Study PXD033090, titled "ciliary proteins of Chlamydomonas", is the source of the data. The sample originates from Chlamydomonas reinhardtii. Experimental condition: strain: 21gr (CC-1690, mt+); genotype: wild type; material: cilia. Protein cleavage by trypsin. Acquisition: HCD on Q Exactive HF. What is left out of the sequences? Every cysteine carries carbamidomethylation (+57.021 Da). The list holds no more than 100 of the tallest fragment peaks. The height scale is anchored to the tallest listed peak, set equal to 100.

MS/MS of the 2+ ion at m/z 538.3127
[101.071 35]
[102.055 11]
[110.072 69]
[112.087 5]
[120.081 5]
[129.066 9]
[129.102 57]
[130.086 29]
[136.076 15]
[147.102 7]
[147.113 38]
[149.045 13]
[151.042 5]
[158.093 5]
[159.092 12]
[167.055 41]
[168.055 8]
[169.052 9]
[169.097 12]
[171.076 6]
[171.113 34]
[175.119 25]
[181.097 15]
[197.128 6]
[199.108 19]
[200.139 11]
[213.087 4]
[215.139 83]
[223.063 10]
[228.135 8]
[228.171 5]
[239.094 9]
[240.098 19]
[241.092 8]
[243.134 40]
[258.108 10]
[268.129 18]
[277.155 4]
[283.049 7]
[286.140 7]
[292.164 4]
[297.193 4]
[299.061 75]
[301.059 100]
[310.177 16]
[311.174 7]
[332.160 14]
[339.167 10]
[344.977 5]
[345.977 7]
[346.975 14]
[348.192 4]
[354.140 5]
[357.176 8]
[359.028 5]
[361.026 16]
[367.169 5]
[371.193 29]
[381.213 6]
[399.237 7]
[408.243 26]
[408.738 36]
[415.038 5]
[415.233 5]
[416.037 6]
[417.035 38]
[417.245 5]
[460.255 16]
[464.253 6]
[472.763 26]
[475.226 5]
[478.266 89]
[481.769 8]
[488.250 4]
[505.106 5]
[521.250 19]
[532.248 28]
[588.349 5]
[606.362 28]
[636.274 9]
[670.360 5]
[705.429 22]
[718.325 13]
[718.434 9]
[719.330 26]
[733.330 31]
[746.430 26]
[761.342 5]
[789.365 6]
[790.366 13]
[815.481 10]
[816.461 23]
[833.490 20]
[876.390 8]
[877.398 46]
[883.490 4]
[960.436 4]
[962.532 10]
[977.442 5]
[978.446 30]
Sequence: LEQVKPAYK
Estimated confidence: confident, 99%
Mods: none; Precursor mass error: +3.3 ppm; Intensity explained: 39%; Precursor neutral mass: 1074.611 Da
What each peak is:
imm(Q) 101.07
imm(E) 102.06
y1-H2O+ 129.10
y1-NH3+ 130.09
imm(Y) 136.08
y1+ 147.11
a2+ 215.14
b2+ 243.13
y2-H2O+ 292.16
internal KPA 297.19
y2+ 310.18
internal PAY 332.16
internal EQV-H2O 339.17
internal EQV 357.18
b3+ 371.19
y3+ 381.21
y7-NH3++ 408.74
y7++ 417.25
y4-H2O+ 460.26
y8-H2O++ 472.76
y4+ 478.27
y8++ 481.77
y5+ 606.36
y6+ 705.43
y7-NH3+ 816.46
y7+ 833.49
y8+ 962.53